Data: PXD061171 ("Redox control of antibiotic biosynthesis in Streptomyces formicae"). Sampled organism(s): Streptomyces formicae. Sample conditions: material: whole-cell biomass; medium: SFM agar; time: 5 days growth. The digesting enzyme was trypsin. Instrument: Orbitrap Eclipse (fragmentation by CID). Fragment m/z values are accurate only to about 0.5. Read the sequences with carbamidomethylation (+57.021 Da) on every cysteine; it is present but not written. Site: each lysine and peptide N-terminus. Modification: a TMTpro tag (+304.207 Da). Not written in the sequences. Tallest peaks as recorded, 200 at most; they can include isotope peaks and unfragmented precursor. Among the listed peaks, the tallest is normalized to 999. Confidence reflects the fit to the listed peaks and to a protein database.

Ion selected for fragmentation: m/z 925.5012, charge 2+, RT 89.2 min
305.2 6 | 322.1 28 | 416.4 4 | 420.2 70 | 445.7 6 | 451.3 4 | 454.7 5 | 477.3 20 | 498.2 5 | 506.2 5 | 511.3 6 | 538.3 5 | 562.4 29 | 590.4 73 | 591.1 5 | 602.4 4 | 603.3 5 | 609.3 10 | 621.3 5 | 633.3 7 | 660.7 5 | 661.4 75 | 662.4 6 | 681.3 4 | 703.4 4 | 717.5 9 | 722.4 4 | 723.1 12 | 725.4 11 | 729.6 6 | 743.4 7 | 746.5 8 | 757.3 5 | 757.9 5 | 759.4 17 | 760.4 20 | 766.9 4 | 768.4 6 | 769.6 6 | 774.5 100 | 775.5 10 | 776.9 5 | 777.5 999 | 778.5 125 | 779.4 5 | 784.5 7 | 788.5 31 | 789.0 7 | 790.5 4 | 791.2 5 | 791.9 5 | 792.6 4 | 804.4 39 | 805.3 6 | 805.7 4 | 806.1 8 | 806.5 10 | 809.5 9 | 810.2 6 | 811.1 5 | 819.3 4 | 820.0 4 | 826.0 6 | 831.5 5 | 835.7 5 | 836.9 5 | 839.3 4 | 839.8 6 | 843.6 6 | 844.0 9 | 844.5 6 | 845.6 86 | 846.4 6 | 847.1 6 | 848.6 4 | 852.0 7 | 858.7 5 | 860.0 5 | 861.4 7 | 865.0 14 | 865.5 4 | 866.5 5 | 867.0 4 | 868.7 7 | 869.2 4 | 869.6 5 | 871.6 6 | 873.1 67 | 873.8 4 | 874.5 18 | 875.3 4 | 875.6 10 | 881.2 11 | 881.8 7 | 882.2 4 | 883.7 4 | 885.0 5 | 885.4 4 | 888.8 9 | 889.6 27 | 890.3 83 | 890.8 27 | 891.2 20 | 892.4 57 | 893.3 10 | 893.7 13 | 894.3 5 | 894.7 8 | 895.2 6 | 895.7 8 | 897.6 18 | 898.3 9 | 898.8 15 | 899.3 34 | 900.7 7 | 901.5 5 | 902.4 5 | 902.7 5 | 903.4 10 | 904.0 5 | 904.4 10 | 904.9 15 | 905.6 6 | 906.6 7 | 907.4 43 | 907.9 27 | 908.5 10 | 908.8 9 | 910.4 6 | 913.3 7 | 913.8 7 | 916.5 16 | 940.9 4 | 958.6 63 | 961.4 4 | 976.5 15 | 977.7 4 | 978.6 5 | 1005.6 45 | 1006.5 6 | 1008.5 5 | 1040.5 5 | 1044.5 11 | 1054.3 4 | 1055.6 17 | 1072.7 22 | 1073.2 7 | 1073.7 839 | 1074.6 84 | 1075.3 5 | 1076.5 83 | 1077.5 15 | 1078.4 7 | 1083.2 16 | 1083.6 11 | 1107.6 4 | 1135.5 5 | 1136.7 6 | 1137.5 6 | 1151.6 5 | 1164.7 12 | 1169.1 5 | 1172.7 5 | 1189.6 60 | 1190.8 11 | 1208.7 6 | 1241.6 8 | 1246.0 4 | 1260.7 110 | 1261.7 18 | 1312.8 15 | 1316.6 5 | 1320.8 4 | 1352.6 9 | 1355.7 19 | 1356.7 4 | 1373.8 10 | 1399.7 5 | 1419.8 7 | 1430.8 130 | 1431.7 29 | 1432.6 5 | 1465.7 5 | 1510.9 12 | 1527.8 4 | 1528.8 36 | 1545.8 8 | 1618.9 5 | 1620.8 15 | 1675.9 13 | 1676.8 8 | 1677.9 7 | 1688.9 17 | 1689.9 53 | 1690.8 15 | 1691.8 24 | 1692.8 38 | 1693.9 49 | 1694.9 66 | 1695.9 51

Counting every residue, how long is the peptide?
The peptide has 15 residues.

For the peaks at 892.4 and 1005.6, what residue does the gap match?
It works out to 113.2, which fits leucine or isoleucine (L/I) (residue mass 113.1).

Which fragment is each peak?
322.1: y2 +FR
777.5: y7
892.4: y8 +D
1005.6: y9 +L
1076.5: y10 +A
1189.6: y11 +L
1260.7: y12 +A
1430.8: y14 +GI
420.2: b1 +D
590.4: b3 +GI
661.4: b4 +A
774.5: b5 +L
845.6: b6 +A
958.6: b7 +L
1073.7: b8 +D
1528.8: b13
760.4: y7-NH3
562.4: a3
662.4: b4 M+1
775.5: b5 M+1
778.5: y7 M+1
893.3: y8 M+1
1006.5: y9 M+1
1074.6: b8 M+1
1077.5: y10 M+1
1190.8: y11 M+1
1261.7: y12 M+1
1431.7: y14 M+1

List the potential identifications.
DGIALALDPAASEFR, 99%

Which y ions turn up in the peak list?
y2, y7, y8, y9, y10, y11, y12 and y14.

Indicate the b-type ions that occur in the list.
b1, b3, b4, b5, b6, b7, b8 and b13.